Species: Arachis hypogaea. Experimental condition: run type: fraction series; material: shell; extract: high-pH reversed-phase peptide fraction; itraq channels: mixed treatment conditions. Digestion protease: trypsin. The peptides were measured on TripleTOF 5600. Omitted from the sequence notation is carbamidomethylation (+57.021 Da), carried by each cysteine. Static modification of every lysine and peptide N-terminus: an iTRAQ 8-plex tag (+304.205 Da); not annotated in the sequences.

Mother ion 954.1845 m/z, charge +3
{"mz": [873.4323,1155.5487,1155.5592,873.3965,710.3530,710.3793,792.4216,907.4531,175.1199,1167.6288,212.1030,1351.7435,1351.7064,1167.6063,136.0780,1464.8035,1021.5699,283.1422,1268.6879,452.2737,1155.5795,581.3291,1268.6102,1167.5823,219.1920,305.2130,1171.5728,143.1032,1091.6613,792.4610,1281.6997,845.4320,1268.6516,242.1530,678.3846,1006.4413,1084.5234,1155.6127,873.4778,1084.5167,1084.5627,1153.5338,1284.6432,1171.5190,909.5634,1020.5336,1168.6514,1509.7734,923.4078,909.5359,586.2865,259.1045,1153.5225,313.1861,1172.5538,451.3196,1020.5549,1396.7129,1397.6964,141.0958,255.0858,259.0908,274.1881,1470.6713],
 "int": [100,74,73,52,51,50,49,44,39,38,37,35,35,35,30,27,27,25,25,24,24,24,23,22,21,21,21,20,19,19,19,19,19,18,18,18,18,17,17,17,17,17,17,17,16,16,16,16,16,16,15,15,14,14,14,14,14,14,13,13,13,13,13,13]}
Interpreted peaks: y1+ = 175.12, y2+ = 274.19, y5+ = 678.38, y6+ = 792.42, y7+ = 907.45, y8+ = 1020.55, y9+ = 1167.61, y11+ = 1351.74, y12+ = 1464.80, b1+ = 452.27, b2+ = 581.33, b3+ = 710.38, b4+ = 873.43, b6+ = 1084.52, b7+ = 1155.56, b8+ = 1268.65, b9+ = 1396.71, b10+ = 1509.77, a4+ = 845.43, int PNA = 283.14, int ALQ = 313.19, imm. Y = 136.08, whole tag = 305.21
Potential peptides: {"FEEYPNALQIALFLDNLQYVR": "99%"}
Elemental formula: C127[13C]7H202N31[15N]O37
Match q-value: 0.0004
Taxon: Arachis hypogaea
Measured neutral mass: 2859.532 Da